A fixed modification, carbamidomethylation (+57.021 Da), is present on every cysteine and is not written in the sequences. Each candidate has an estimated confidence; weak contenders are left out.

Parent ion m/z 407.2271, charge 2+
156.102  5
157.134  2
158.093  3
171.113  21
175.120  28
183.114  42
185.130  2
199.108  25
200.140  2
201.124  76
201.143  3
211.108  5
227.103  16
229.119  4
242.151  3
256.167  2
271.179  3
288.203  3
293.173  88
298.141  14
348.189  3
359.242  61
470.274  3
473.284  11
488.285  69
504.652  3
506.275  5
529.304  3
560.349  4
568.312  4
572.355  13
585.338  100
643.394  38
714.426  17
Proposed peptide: DIPEAIR (possible, 50%); alternatively DLPEALR (possible, 50%)
I/L variants: identical fragment masses.
Measured neutral mass: 812.440 Da
Annotation (top candidate): 157.134: internal-AI-28, 158.093: y1-17, 175.120: y1, 185.130: internal-AI, 199.108: internal-PE-28, 201.124: a2, 211.108: b2-18, 227.103: internal-PE, 229.119: b2, 271.179: y2-17, 288.203: y2, 293.173: y5^2, 298.141: internal-PEA, 359.242: y3, 470.274: y4-18, 488.285: y4, 568.312: y5-17, 585.338: y5

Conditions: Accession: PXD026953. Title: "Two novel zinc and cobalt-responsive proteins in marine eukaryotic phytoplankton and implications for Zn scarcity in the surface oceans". Recorded for this sample: organism: Thalassiosira pseudonana; strain: CCMP1335; material: whole cells; treatment: cobalt added (no zinc); time: log phase; medium: EDTA-buffered trace metal seawater medium. Protein digestion was performed with trypsin. Run on Q Exactive.